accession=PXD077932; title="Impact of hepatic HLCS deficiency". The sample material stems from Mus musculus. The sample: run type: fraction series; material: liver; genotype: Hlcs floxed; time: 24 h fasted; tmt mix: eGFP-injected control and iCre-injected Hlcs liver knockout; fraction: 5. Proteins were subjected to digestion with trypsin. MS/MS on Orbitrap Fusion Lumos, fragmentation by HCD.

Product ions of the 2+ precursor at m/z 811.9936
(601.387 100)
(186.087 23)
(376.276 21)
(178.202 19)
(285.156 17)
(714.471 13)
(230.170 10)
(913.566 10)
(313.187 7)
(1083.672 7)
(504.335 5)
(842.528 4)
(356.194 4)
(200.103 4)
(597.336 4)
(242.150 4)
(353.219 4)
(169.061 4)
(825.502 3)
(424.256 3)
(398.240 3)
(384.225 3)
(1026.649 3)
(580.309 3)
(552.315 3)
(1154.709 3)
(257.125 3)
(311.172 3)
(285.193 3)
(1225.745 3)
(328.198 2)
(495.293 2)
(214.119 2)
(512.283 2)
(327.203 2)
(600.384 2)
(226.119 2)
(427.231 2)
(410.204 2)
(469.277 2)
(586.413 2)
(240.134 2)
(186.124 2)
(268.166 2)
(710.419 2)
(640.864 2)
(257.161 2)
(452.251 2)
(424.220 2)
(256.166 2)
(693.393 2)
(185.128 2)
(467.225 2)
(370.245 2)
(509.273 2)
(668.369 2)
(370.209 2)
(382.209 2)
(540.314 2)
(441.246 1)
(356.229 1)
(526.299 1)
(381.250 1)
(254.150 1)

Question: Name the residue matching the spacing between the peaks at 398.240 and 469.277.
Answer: Delta = 71.037; match: alanine (A) (residue mass 71.037).

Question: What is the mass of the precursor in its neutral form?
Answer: Neutral mass = 2 × (m/z − 1.00728) = 1621.973 Da.

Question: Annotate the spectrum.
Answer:
m/z 376.276: y1 +K(+229.16)
m/z 504.335: y2 +Q
m/z 601.387: y3 +P
m/z 714.471: y4 +I
m/z 842.528: y5 +Q
m/z 913.566: y6 +A
m/z 1026.649: y7 +L
m/z 1083.672: y8 +G
m/z 1154.709: y9 +A
m/z 1225.745: y10 +A
m/z 186.087: b2 +AN
m/z 285.156: b3 +V
m/z 398.240: b4 +I
m/z 469.277: b5 +A
m/z 540.314: b6 +A
m/z 597.336: b7 +G
m/z 710.419: b8 +L
m/z 825.502: y5-NH3
m/z 169.061: b2-NH3
m/z 452.251: b5-NH3
m/z 580.309: b7-NH3
m/z 693.393: b8-NH3
m/z 257.161: a3
m/z 370.245: a4
m/z 185.128: int. IA
m/z 186.124: int. NV-CO
m/z 200.103: int. AQ
m/z 214.119: int. NV
m/z 226.119: int. PQ
m/z 242.150: int. QI
m/z 256.166: int. IAA
m/z 313.187: int. LAQ
m/z 327.203: int. NVI
m/z 370.209: int. GLAQ
m/z 230.170: whole tag

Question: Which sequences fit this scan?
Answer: ANVIAAGLAQIPQK(+229.16)
How sure: 99%
Competing matches: none close

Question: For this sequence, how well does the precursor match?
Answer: +0.5 ppm, based on a calculated m/z of 811.9932.

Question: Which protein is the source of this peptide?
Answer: UDP-glucuronosyltransferase (Ugt2b34, Q8K154), residues 324 to 337.